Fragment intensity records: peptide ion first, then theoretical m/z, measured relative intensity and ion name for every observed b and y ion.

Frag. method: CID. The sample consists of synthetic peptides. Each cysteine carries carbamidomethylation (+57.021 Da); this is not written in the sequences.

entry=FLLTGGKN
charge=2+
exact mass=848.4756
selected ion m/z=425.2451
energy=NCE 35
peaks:
133.061   3 = y1 / 261.160   59 = b2 / 295.169   4 = y6++ / 318.177   3 = y3 /
351.711   1 = y7++ / 374.244   18 = b3 / 375.199   25 = y4 / 475.292   11 = b4 /
476.246   45 = y5 / 532.313   2 = b5 / 589.334   100 = b6 / 702.414   3 = y7 /
717.429   10 = b7

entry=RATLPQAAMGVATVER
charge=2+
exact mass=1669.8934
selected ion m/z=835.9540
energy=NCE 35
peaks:
304.162   3 = y2 / 329.193   10 = b3 / 403.230   3 = y3 / 405.235   10 = b8++ /
442.277   29 = b4 / 470.755   10 = b9++ / 499.266   32 = b10++ / 504.278   13 = y4 /
539.330   10 = b5 / 548.800   16 = b11++ / 575.315   26 = y5 / 584.319   10 = b12++ /
615.319   10 = y12++ / 634.843   6 = b13++ / 667.389   19 = b6 / 671.861   19 = y13++ /
674.383   13 = y6 / 684.377   6 = b14++ / 722.385   13 = y14++ / 731.405   23 = y7 /
738.426   26 = b7 / 748.898   3 = b15++ / 757.903   3 = y15++ / 809.463   55 = b8 /
862.445   19 = y8 / 933.482   19 = y9 / 940.503   39 = b9 / 997.525   35 = b10 /
1004.519   26 = y10 / 1096.593   39 = b11 / 1132.578   6 = y11 / 1167.630   39 = b12 /
1229.631   97 = y12 / 1268.678   23 = b13 / 1342.715   19 = y13 / 1367.746   19 = b14 /
1443.762   19 = y14 / 1496.789   100 = b15 / 1514.800   45 = y15

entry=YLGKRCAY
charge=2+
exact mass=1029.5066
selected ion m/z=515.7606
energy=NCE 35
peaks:
182.081   36 = y1 / 231.639   1 = b4++ / 253.118   2 = y2 / 277.155   17 = b2 /
334.176   5 = b3 / 349.176   2 = y5++ / 377.687   42 = y6++ / 389.705   3 = b6++ /
413.149   4 = y3 / 425.224   73 = b7++ / 434.229   62 = y7++ / 462.271   2 = b4 /
569.250   14 = y4 / 618.372   5 = b5 / 697.345   6 = y5 / 754.366   100 = y6 /
778.403   1 = b6 / 849.440   40 = b7 / 867.451   5 = y7

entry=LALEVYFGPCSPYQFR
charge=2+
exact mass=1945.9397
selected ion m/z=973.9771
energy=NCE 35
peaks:
322.187   3 = y2 / 427.255   3 = b4 / 450.246   3 = y3 / 526.324   5 = b5 /
527.742   2 = y8++ / 556.253   1 = y9++ / 613.309   2 = y4 / 629.787   1 = y10++ /
689.387   11 = b6 / 710.362   23 = y5 / 711.319   5 = y11++ / 760.853   2 = y12++ /
797.394   11 = y6 / 825.375   4 = y13++ / 836.455   30 = b7 / 881.917   6 = y14++ /
893.477   24 = b8 / 917.435   3 = y15++ / 957.425   2 = y7 / 1054.477   59 = y8 /
1111.499   100 = y9 / 1150.560   7 = b10 / 1237.592   12 = b11 / 1258.567   50 = y10 /
1421.631   35 = y11 / 1497.708   4 = b13 / 1520.699   6 = y12 / 1625.767   6 = b14 /
1772.835   4 = b15

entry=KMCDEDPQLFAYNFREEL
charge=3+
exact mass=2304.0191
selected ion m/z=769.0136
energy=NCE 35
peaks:
261.145   1 = y2 / 347.182   1 = y5++ / 390.187   3 = y3 / 485.735   6 = y7++ /
502.694   4 = b8++ / 521.254   2 = y8++ / 535.200   2 = b4 / 546.288   13 = y4 /
559.236   22 = b9++ / 594.788   8 = y9++ / 632.770   39 = b10++ / 651.330   7 = y10++ /
664.243   4 = b5 / 668.289   65 = b11++ / 693.357   20 = y5 / 715.359   3 = y11++ /
749.821   24 = b12++ / 779.270   7 = b6 / 806.842   12 = b13++ / 807.400   40 = y6 /
821.399   2 = y13++ / 876.323   4 = b7 / 880.376   27 = b14++ / 943.434   2 = y15++ /
958.427   45 = b15++ / 970.463   40 = y7 / 1004.381   10 = b8 / 1022.948   60 = b16++ /
1041.500   18 = y8 / 1087.469   100 = b17++ / 1088.969   29 = y17++ / 1117.465   10 = b9 /
1188.568   12 = y9 / 1264.534   3 = b10 / 1301.652   1 = y10 / 1335.571   2 = b11

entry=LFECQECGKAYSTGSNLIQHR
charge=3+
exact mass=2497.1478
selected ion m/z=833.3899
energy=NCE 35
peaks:
261.160   5 = b2 / 277.164   2 = y4++ / 312.178   7 = y2 / 333.706   1 = y5++ /
390.202   4 = b3 / 390.727   3 = y6++ / 434.243   5 = y7++ / 440.236   26 = y3 /
462.754   4 = y8++ / 513.278   9 = y9++ / 550.233   5 = b4 / 553.320   37 = y4 /
556.794   10 = y10++ / 576.744   2 = b9++ / 612.263   7 = b10++ / 638.326   9 = y11++ /
666.405   17 = y5 / 673.844   11 = y12++ / 678.292   9 = b5 / 693.794   6 = b11++ /
737.892   10 = y13++ / 766.402   28 = y14++ / 780.448   24 = y6 / 787.834   11 = b13++ /
807.334   12 = b6 / 816.345   17 = b14++ / 846.418   15 = y15++ / 859.861   3 = b15++ /
867.480   18 = y7 / 910.939   38 = y16++ / 916.883   6 = b16++ / 924.501   36 = y8 /
967.365   12 = b7 / 973.425   24 = b17++ / 974.968   30 = y17++ / 1024.386   5 = b8 /
1025.549   19 = y9 / 1029.967   8 = b18++ / 1054.984   77 = y18++ / 1093.996   6 = b19++ /
1112.581   28 = y10 / 1119.505   100 = y19++ / 1152.481   5 = b9 / 1162.525   16 = b20++ /
1193.039   6 = y20++ / 1223.518   8 = b10 / 1275.644   9 = y11 / 1346.681   4 = y12 /
1386.582   10 = b11 / 1473.614   4 = b12 / 1474.776   3 = y13 / 1574.661   2 = b13 /
1631.683   2 = b14